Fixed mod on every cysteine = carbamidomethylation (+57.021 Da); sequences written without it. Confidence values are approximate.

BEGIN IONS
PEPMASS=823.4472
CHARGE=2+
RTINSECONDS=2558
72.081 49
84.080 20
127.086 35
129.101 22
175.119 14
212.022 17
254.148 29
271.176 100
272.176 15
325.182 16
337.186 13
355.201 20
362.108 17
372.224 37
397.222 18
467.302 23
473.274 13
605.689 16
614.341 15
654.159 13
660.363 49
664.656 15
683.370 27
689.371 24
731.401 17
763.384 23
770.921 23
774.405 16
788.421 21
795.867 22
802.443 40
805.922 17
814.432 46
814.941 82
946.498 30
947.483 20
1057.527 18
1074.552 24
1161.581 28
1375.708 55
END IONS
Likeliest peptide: VK[Carbamyl]TISQGTGAAIETAR
Reliability: 70%
Other contenders: [Carbamyl]-VKTISQGTGAAIETAR, 15%
The peaks do not settle the modification site.
Neutral mass: 1644.880 Da
Peak annotations (first sequence): immonium V 72.081, y1 175.119, b2-NH3 254.148, b2 271.176, b3-NH3 355.201, b3 372.224, b4-H2O 467.302, K[Carbamyl]TIS internal 473.274, y6 660.363, b6-NH3 683.370, y7 731.401, y8 788.421, prec-H2O^2 814.432, prec-NH3^2 814.941, y10 946.498, y11-NH3 1057.527, y11 1074.552, y12 1161.581, y14 1375.708

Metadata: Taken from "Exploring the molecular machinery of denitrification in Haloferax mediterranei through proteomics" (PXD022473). Source organism: Haloferax mediterranei ATCC 33500. Experimental condition: strain: R-4 (ATCC 33500); material: membrane fraction (detergent micelles); genotype: wild type; treatment: anaerobic with 50 mM nitrate (denitrifying); time: 6 days anaerobic incubation; medium: 20% salt water with 0.5% yeast extract; extract: Triton X-100 solubilised membrane proteins; method: reversed-phase peptide LC, positive ESI QTOF, Auto MS/MS. Protein cleavage by trypsin. Fragmentation: CID.